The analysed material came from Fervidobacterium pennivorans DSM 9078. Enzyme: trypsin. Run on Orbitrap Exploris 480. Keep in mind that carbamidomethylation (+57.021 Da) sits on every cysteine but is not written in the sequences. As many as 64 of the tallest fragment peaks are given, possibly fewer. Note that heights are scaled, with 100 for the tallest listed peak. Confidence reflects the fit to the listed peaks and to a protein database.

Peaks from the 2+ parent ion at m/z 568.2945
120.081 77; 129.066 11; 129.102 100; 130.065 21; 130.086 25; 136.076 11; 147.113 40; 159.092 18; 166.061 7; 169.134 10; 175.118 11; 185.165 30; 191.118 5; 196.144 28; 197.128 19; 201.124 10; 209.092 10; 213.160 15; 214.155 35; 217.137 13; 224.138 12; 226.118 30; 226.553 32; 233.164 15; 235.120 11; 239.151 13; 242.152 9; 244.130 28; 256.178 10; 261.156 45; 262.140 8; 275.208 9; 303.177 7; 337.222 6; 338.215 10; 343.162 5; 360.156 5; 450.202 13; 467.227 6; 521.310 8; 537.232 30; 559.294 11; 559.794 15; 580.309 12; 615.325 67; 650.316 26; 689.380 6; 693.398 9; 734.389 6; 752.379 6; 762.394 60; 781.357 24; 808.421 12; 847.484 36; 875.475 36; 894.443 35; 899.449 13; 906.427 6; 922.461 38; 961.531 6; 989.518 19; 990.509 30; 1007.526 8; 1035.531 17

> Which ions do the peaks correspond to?
* 147.11 = y1
* 262.14 = y2
* 450.20 = y4
* 537.23 = y5
* 650.32 = y6
* 781.36 = y7
* 894.44 = y8
* 1007.53 = y9
* 242.15 = b2
* 129.10 = y1-H2O
* 130.09 = y1-NH3
* 244.13 = y2-H2O
* 989.52 = y9-H2O
* 990.51 = y9-NH3
* 224.14 = b2-H2O
* 337.22 = b3-H2O
* 214.16 = a2
* 559.29 = prec-H2O(2+)
* 559.79 = prec-H2O(2+) M+1

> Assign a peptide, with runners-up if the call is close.
QILMISGMDK
Match confidence: almost certain
Another precursor seems to contribute: VLNDLIEYR/2 at m/z 567.81, with y1 175.12, b2 213.16, y3 467.23, y4 580.31, y5 693.40, y6 808.42, y7 922.46